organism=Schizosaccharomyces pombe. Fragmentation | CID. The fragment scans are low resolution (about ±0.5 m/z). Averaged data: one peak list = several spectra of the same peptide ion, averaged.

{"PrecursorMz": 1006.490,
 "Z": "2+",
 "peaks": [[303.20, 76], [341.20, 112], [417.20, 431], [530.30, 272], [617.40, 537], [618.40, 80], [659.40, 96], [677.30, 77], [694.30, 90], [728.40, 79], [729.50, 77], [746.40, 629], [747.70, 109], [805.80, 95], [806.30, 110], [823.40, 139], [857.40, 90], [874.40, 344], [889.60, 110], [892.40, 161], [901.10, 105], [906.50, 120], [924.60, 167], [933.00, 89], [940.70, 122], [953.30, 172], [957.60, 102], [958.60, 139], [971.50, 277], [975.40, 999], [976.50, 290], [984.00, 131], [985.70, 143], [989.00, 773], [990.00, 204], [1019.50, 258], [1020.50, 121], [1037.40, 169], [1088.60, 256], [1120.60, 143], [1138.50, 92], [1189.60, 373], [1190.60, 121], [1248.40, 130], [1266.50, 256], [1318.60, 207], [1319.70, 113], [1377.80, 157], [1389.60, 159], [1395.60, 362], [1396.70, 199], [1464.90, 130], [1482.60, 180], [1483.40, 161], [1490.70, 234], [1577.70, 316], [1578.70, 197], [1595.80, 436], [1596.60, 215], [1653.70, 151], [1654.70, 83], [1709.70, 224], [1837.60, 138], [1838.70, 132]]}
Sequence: NPFYTAETITQESLNQR
How sure: confident, 99%
Formula: C87H134N24O31
Monoisotopic mass: 2010.9647 Da
Intensity explained: 67%
Backbone bonds with an ion: 14 of 16
From protein: Nuclease 1, mitochondrial (pnu1, Q10480)
Position in protein: 91-107
Species: Schizosaccharomyces pombe
Explained peaks: {"975.40": "y8", "746.40": "y6", "617.40": "y5", "1595.80": "b14", "417.20": "y3", "1189.60": "y10", "1395.60": "b12", "874.40": "y7", "1577.70": "b14-H2O", "976.50": "y8 isotope", "530.30": "y4", "1019.50": "b9-H2O", "1088.60": "y9", "1266.50": "b11", "1490.70": "y13", "1709.70": "b15", "1318.60": "y11", "1396.70": "b12 isotope", "1482.60": "b13", "1037.40": "b9", "1483.40": "b13 isotope", "1389.60": "y12", "1653.70": "y14", "823.40": "b7", "1190.60": "y10 isotope", "1020.50": "b9-H2O isotope", "1319.70": "y11 isotope", "341.20": "b3-H2O", "806.30": "b7-NH3", "901.10": "y15++", "1138.50": "b10", "857.40": "y7-NH3", "694.30": "b6", "1654.70": "y14 isotope", "618.40": "y5 isotope", "728.40": "y6-H2O", "677.30": "b6-NH3", "303.20": "y2"}